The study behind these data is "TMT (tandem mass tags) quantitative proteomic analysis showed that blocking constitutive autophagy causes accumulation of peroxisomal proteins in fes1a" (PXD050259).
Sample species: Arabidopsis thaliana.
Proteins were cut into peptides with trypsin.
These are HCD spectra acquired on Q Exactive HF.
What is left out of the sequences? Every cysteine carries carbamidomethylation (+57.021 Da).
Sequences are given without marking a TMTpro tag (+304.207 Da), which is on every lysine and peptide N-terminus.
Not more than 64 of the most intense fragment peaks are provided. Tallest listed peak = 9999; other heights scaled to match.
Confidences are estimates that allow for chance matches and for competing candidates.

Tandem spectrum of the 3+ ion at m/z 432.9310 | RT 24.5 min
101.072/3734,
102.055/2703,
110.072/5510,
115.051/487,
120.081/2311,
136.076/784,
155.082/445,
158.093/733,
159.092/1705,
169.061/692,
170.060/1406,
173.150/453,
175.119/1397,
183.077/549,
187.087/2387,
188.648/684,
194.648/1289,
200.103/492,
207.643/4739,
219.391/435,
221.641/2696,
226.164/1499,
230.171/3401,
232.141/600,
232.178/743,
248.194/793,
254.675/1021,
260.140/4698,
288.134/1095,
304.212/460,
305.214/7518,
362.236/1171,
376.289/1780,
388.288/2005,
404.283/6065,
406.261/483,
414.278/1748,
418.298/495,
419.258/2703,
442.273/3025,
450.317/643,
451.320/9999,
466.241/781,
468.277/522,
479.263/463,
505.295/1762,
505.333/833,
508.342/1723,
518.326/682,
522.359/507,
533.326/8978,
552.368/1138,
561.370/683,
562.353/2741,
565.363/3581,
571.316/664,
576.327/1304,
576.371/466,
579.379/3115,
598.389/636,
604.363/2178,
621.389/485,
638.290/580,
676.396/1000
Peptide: VEAQGGK - 0.95
PTMs: only the fixed ones; Calculated monoisotopic mass: 1295.7694 Da; Precursor error: +1.3 ppm; Matched intensity: 43%; Cleavages seen: 6 of 6; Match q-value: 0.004; Observed mass: 1295.771 Da
Fragment annotation: 101.072 -> imm(Q); 102.055 -> imm(E); 226.164 -> y1 2+; 254.675 -> y2 2+; 305.214 -> tag ion; 376.289 -> a1; 404.283 -> b1; 451.320 -> y1; 505.333 -> a2; 508.342 -> y2; 533.326 -> b2; 565.363 -> y3; 576.371 -> a3; 604.363 -> b3; 676.396 -> y4-NH3